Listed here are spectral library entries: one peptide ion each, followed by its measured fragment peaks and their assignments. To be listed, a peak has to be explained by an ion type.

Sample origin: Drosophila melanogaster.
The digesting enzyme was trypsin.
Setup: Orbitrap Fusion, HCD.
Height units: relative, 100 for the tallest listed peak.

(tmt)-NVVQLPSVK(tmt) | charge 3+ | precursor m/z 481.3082
(157.097 7) internal PS-CO / (167.081 4) internal PS-H2O / (183.149 1) internal LP-CO /
(185.092 9) internal PS / (187.107 2) internal SV / (211.143 1) internal LP /
(228.134 1) internal VQ / (230.170 39) tag ion / (316.217 3) a1+ /
(321.212 1) y4-H2O++ / (330.217 13) y4++ / (344.212 35) b1+ /
(376.274 50) y1+ / (415.285 23) a2+ / (442.278 1) y6-NH3++ /
(443.280 100) b2+ / (475.342 32) y2+ / (514.353 7) a3+ /
(542.348 88) b3+ / (562.375 61) y3+ / (641.417 6) y4-H2O+ /
(642.412 16) a4+ / (653.379 1) b4-NH3+ / (659.427 80) y4+ /
(670.407 85) b4+ / (755.497 3) a5+ / (772.512 3) y5+ /
(783.490 8) b5+
Match probability: 0.99

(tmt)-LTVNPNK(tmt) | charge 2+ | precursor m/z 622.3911
(201.123 2) internal TV / (212.103 2) internal NP / (230.170 100) tag ion /
(315.258 14) a1+ / (343.253 22) b1+ / (376.275 22) y1+ /
(416.306 3) a2+ / (426.291 2) b2-H2O+ / (444.301 26) b2+ /
(473.291 3) y2-NH3+ / (490.317 7) y2+ / (515.374 6) a3+ /
(525.358 4) b3-H2O+ / (543.369 17) b3+ / (569.360 2) y3-H2O+ /
(570.343 2) y3-NH3+ / (587.370 52) y3+ / (613.386 5) p-H2O++ /
(613.878 8) p-NH3++ / (629.417 6) a4+ / (657.412 32) b4+ /
(684.385 6) y4-NH3+ / (701.413 33) y4+ / (800.481 9) y5+ /
(868.507 3) b6+ / (901.529 18) y6+
Match probability: 0.99

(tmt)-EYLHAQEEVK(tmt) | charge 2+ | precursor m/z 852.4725
(181.108 3) internal HA-CO / (200.103 2) internal AQ / (209.103 10) internal HA /
(230.170 70) tag ion / (251.150 5) internal LH / (322.187 2) internal LHA /
(331.217 21) a1+ / (337.161 4) internal HAQ / (359.212 66) b1+ /
(376.275 57) y1+ / (387.150 2) internal QEE / (414.213 7) internal YLH /
(422.230 2) b5++ / (458.187 3) internal AQEE / (466.204 4) internal HAQE /
(475.343 35) y2+ / (485.250 2) internal YLHA / (486.261 3) b6++ /
(494.280 26) a2+ / (522.275 100) b2+ / (535.295 11) y7++ /
(550.782 4) b7++ / (586.375 4) y3-H2O+ / (604.386 29) y3+ /
(607.365 31) a3+ / (615.303 4) b8++ / (635.359 93) b3+ /
(673.368 3) y9++ / (715.418 5) y4-H2O+ / (733.429 31) y4+ /
(744.423 30) a4+ / (772.418 67) b4+ / (815.461 5) a5+ /
(843.456 38) b5+ / (861.487 41) y5+ / (914.514 3) y6-H2O+ /
(932.524 75) y6+ / (943.520 4) a6+ / (971.514 20) b6+ /
(1051.573 3) y7-H2O+ / (1069.582 51) y7+ / (1072.560 4) a7+ /
(1100.556 16) b7+ / (1182.666 14) y8+ / (1201.604 5) a8+ /
(1229.598 24) b8+ / (1300.672 3) a9+ / (1328.665 10) b9+ /
(1345.731 10) y9+
Match probability: 0.99

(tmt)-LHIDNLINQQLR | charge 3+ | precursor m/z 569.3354
(158.092 4) y1-NH3+ / (175.119 19) y1+ / (200.139 4) internal NL-CO /
(228.134 3) internal NL / (229.118 3) internal ID / (230.077 5) internal DN /
(230.170 23) tag ion / (240.660 18) b2++ / (243.108 6) internal NQ /
(257.124 2) internal QQ / (271.176 3) y2-NH3+ / (288.203 7) y2+ /
(297.202 5) b3++ / (315.259 11) a1+ / (343.161 5) internal IDN /
(343.254 35) b1+ / (354.715 67) b4++ / (356.192 2) internal INQ /
(366.177 2) internal HID / (371.167 7) internal NQQ / (399.234 4) y3-NH3+ /
(402.732 3) b5-H2O++ / (403.223 28) b5-NH3++ / (411.737 84) b5++ /
(416.261 8) y3+ / (452.318 14) a2+ / (459.274 2) b6-H2O++ /
(468.278 15) b6++ / (480.220 2) internal HIDN / (480.312 100) b2+ /
(484.250 3) internal INQQ / (526.309 2) y4-H2O+ / (527.293 6) y4-NH3+ /
(544.320 15) y4+ / (565.402 3) a3+ / (593.397 10) b3+ /
(641.336 15) y5-NH3+ / (658.362 98) y5+ / (708.423 20) b4+ /
(754.420 5) y6-NH3+ / (771.446 60) y6+ / (794.471 3) a5+ /
(804.456 2) b5-H2O+ / (805.439 2) b5-NH3+ / (822.467 31) b5+ /
(884.531 11) y7+ / (907.556 5) a6+ / (935.551 7) b6+ /
(981.542 2) y8-NH3+ / (998.573 14) y8+ / (1096.573 2) y9-NH3+ /
(1113.600 12) y9+
Match probability: 0.99